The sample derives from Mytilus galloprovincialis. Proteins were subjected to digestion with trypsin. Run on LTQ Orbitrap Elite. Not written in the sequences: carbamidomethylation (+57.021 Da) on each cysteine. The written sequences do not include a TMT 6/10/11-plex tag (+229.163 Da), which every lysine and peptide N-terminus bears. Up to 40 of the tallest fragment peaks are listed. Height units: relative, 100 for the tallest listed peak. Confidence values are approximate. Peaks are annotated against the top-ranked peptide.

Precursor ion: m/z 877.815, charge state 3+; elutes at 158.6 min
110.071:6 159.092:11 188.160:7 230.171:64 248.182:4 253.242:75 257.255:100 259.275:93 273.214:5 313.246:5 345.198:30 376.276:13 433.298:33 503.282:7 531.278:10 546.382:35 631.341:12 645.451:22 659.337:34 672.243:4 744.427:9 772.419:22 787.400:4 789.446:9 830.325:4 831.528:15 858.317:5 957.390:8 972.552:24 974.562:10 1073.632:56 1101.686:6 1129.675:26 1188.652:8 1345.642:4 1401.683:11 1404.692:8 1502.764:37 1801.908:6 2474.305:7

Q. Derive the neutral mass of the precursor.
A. 2630.423 Da, found by subtracting 1.00728 from the m/z and multiplying the difference by 3.

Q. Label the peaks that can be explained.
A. 230.171 is cleaved tag, 1073.632 is y8, 1502.764 is y12, 546.382 is y3, 659.337 is b3, 433.298 is y2, 345.198 is b1, 1129.675 is b5, 772.419 is b4, 645.451 is y4, 831.528 is y5, 376.276 is y1, 631.341 is a3, 159.092 is immonium W, 531.278 is b2, 744.427 is a4, 1188.652 is y9, 503.282 is a2, 1101.686 is a5

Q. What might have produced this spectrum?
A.
1. DWQLKPGCN[+0.9840]GGQWVIGK	very strong

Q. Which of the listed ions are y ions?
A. y1, y2, y3, y4, y5, y8, y9 and y12.

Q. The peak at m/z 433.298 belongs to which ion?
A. m/z 433.298: y2, the last 2 residues (GK), charge 1+.

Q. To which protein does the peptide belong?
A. Fumarylacetoacetase-like C-terminal domain-containing protein (MGAL_10B070007, A0A8B6EHT6), residues 167 to 183.